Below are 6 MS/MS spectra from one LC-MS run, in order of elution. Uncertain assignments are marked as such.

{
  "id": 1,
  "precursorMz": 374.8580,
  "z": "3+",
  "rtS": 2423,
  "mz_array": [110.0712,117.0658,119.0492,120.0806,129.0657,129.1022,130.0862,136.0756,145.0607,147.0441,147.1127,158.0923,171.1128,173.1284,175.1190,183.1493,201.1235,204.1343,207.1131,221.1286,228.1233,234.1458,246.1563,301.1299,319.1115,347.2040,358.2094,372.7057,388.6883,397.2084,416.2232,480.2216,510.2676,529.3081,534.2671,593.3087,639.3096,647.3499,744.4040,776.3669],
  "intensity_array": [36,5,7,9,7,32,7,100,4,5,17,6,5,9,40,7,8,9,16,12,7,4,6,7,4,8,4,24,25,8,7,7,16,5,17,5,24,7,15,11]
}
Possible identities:
* YAGSPIHYSK (99%)
Modifications: none
Calculated mass: 1121.5506 Da
Peak annotations:
- 147.11: y1
- 234.15: y2
- 397.21: y3
- 534.27: y4
- 647.35: y5
- 744.40: y6
- 372.71: y6²⁺
- 416.22: y7²⁺
- 129.10: y1-H2O
- 130.09: y1-NH3
- 207.11: a2
- 117.07: GS-CO internal
- 129.07: AG internal
- 145.06: GS internal
- 301.13: HY internal
- 110.07: imm(H)
- 136.08: imm(Y)
Probably co-isolated: PTFHEYTAR/3 at m/z 374.52, with y1 175.12, y2 246.16, y3 347.20, y4 510.27, y5 639.31, y6 776.37

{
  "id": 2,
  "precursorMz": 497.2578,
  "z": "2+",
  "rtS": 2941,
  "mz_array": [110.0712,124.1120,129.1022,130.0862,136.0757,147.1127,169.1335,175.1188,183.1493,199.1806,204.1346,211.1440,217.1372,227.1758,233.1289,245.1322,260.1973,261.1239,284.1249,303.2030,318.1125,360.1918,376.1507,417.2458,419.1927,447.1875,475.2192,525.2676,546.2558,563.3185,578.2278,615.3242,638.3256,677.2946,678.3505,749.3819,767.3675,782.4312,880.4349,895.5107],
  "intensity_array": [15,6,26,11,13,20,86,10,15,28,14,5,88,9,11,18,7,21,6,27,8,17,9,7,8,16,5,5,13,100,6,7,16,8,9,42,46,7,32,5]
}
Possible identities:
* IMADPYVGK (99%)
Modifications: none
Calculated mass: 992.5001 Da
Peak annotations:
- 147.11: y1
- 204.13: y2
- 303.20: y3
- 563.32: y5
- 678.35: y6
- 749.38: y7
- 245.13: b2
- 129.10: y1-H2O
- 130.09: y1-NH3
- 217.14: a2
- 233.13: PY-CO internal
- 261.12: PY internal
- 284.12: ADP internal
- 318.11: MAD internal
- 360.19: PYV internal
- 376.15: DPY internal
- 447.19: ADPY internal
- 475.22: DPYV internal
- 136.08: imm(Y)

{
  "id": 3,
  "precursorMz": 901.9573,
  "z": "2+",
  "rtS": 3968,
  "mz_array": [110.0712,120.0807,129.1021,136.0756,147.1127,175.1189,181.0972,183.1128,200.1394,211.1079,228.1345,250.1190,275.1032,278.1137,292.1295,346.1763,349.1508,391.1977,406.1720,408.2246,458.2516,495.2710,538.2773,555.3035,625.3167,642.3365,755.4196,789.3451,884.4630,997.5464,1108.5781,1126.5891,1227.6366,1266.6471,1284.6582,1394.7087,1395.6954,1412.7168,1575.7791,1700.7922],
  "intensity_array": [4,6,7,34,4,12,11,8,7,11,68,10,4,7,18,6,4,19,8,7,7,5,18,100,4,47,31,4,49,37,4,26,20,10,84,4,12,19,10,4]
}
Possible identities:
* INYQGTEIELSPPWR (99%)
Modifications: none
Calculated mass: 1801.8999 Da
Peak annotations:
- 175.12: y1
- 458.25: y3
- 555.30: y4
- 642.34: y5
- 755.42: y6
- 884.46: y7
- 997.55: y8
- 1126.59: y9
- 1227.64: y10
- 1284.66: y11
- 1412.72: y12
- 1575.78: y13
- 228.13: b2
- 391.20: b3
- 538.28: y4-NH3
- 1108.58: y9-H2O
- 1266.65: y11-H2O
- 1394.71: y12-H2O
- 1395.70: y12-NH3
- 211.11: b2-NH3
- 789.35: b7-NH3
- 200.14: a2
- 250.12: NY-CO internal
- 278.11: NY internal
- 292.13: YQ internal
- 349.15: YQG internal
- 406.17: NYQ internal
- 136.08: imm(Y)

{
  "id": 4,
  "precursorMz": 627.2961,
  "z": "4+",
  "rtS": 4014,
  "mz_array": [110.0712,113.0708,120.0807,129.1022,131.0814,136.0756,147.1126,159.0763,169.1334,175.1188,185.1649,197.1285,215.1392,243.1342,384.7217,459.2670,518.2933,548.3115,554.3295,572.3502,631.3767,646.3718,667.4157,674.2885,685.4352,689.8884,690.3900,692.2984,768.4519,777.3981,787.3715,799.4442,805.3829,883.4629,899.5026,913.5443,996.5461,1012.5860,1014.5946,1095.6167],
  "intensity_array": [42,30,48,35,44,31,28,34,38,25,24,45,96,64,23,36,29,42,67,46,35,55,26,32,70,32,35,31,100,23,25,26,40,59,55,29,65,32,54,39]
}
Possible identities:
* EYRENLLENIAEHDEELMMK (60%)
Peak annotations:
- 147.11: y1
- 692.30: b5
- 805.38: b6
- 787.37: b19³⁺
- 129.10: y1-H2O
- 674.29: b5-H2O
- 110.07: imm(H)
- 136.08: imm(Y)
Probably co-isolated: ELLMTLPGVGPK/2 at m/z 627.86, with b2 243.13, y6 554.33, y7 667.42, y9 899.50, y10 1012.59

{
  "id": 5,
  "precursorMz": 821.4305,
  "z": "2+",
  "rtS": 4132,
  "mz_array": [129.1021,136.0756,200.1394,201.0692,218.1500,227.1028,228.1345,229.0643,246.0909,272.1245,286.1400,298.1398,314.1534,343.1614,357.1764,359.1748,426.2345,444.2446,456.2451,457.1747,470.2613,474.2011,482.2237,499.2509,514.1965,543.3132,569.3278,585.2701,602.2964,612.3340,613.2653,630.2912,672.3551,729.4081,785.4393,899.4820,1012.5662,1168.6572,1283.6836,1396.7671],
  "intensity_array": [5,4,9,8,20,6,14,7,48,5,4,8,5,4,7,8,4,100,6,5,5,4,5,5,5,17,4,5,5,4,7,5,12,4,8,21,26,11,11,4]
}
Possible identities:
* MNLDGVINIEVPEAK (99%)
Modifications: none
Calculated mass: 1640.8444 Da
Peak annotations:
- 218.15: y2
- 444.24: y4
- 543.31: y5
- 672.36: y6
- 785.44: y7
- 899.48: y8
- 1012.57: y9
- 1168.66: y11
- 1283.68: y12
- 1396.77: y13
- 246.09: b2
- 359.17: b3
- 474.20: b4
- 630.29: b6
- 129.10: y1-H2O
- 200.14: y2-H2O
- 426.23: y4-H2O
- 229.06: b2-NH3
- 457.17: b4-NH3
- 514.20: b5-NH3
- 613.27: b6-NH3
- 602.30: a6
- 227.10: PE internal
- 228.13: NL internal
- 272.12: DGV internal
- 286.14: LDG internal
- 298.14: PEA internal
- 343.16: NLD internal
- 357.18: NIE internal
- 456.25: NIEV internal
- 470.26: INIE internal

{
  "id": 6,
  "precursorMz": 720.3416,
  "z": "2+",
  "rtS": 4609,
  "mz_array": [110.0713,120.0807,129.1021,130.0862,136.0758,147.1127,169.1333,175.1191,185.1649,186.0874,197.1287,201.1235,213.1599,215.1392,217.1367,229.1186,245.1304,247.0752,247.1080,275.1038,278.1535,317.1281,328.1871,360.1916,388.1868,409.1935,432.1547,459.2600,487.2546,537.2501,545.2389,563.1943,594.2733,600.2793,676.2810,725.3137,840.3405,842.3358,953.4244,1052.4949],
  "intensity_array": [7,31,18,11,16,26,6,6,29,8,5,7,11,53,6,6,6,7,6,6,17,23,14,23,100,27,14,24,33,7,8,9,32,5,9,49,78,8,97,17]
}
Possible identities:
* [-17.0265]-QYLVLDMGQMMK (99%)
Modifications: cyclisation to pyroglutamate on the N-terminus
Calculated mass: 1438.6659 Da
Peak annotations:
- 147.11: y1
- 278.15: y2
- 409.19: y3
- 537.25: y4
- 594.27: y5
- 725.31: y6
- 840.34: y7
- 953.42: y8
- 1052.49: y9
- 275.10: b2
- 388.19: b3
- 487.25: b4
- 129.10: y1-H2O
- 130.09: y1-NH3
- 247.11: a2
- 360.19: a3
- 459.26: a4
- 185.16: LV-CO internal
- 186.09: GQ internal
- 201.12: LD-CO internal
- 213.16: LV internal
- 229.12: LD internal
- 247.08: DM internal
- 317.13: MGQ internal
- 328.19: VLD internal
- 432.15: DMGQ internal
- 136.08: imm(Y)

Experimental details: Protease for the digest: trypsin. The instrument was Orbitrap Exploris 480, and the fragmentation method was HCD.